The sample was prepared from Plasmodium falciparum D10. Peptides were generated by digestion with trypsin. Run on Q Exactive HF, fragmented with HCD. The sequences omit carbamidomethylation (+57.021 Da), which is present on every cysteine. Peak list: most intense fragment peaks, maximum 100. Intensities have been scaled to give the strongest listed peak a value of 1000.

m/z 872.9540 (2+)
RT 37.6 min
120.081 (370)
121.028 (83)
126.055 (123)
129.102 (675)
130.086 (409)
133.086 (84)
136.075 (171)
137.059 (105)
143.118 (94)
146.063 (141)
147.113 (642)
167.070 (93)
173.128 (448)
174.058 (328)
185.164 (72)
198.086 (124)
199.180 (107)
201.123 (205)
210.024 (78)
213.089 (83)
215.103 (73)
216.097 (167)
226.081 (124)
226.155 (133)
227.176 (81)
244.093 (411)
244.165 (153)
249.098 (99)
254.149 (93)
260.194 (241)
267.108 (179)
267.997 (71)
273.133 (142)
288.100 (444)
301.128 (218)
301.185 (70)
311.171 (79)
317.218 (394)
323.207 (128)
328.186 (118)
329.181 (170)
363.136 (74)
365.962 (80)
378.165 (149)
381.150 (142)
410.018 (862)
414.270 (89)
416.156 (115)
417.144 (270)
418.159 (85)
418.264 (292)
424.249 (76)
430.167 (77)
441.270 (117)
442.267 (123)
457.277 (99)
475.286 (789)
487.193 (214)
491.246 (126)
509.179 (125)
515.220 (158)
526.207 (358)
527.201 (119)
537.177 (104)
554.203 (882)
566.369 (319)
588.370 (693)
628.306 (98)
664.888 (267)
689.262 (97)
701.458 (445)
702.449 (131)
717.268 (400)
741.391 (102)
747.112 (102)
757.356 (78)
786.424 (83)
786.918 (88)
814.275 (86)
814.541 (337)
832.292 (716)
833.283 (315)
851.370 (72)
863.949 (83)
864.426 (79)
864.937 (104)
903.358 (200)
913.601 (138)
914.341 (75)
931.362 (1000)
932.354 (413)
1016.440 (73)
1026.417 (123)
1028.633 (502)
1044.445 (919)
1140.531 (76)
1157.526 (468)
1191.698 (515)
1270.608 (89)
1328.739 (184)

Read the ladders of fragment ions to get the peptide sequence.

Given a precursor m/z of 872.9540 and a charge of 2+, the neutral mass equals 1743.893 Da.

y ladder (C-terminus first), start = water + proton (19.018):
y1 147.113: +128.095 = K
y2 260.194: +113.081 = L/I
y3 317.218: +57.024 = G
y4 418.264: +101.046 = T
y5 475.286: +57.022 = G
y6 588.370: +113.084 = L/I
y7 701.458: +113.088 = L/I
y8 814.541: +113.083 = L/I
y9 913.601: +99.060 = V
y10 1028.633: +115.032 = D
y11 1191.698: +163.065 = Y
What remains between the final y ion and the whole peptide (MH+)? 553.20 = an open gap

b ions in order from the N-terminus, measured from a proton (1.007):
b1 174.058: +173.051 = M with the terminal +42.01
b2 288.100: +114.042 = N
b3 417.144: +129.044 = E
b4 554.203: +137.059 = H
b5 717.268: +163.065 = Y
b6 832.292: +115.024 = D
b7 931.362: +99.070 = V
b8 1044.445: +113.083 = L/I
b9 1157.526: +113.081 = L/I
b10 1270.608: +113.082 = L/I

Calculated mass 1743.887 Da; matched peptide [Acetyl]-MNEHYDVIILGTGLK. The steps do not tell L from I, so the letters chosen there are not shown by the ladders.

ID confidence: very strong
What each peak is: {"y1-H2O": 129.102, "y1-NH3": 130.086, "immonium Y": 136.075, "a1": 146.063, "y1": 147.113, "b1": 174.058, "int GTG-H2O": 198.086, "int II-CO": 199.180, "int DV": 215.103, "int GTG": 216.097, "int NE-H2O": 226.081, "int II": 227.176, "int NE": 244.093, "int EH-H2O": 249.098, "y2": 260.194, "int EH": 267.108, "int HY-CO": 273.133, "b2": 288.100, "int HY": 301.128, "y3": 317.218, "int DVI": 328.186, "int LGTG": 329.181, "int YDV": 378.165, "int NEH": 381.150, "int HYD": 416.156, "b3": 417.144, "y4": 418.264, "int DVII": 441.270, "y5-H2O": 457.277, "y5": 475.286, "int YDVI": 491.246, "int HYDV": 515.220, "a4": 526.207, "b4-NH3": 537.177, "b4": 554.203, "y6": 588.370, "y12^2+": 664.888, "y7": 701.458, "b5": 717.268, "y14^2+": 786.424, "b6-H2O": 814.275, "y8": 814.541, "b6": 832.292, "parent-H2O^2+": 863.949, "parent-NH3^2+": 864.426, "y9": 913.601, "b7-NH3": 914.341, "b7": 931.362, "y10": 1028.633, "b8": 1044.445, "b9": 1157.526, "y11": 1191.698, "b10": 1270.608}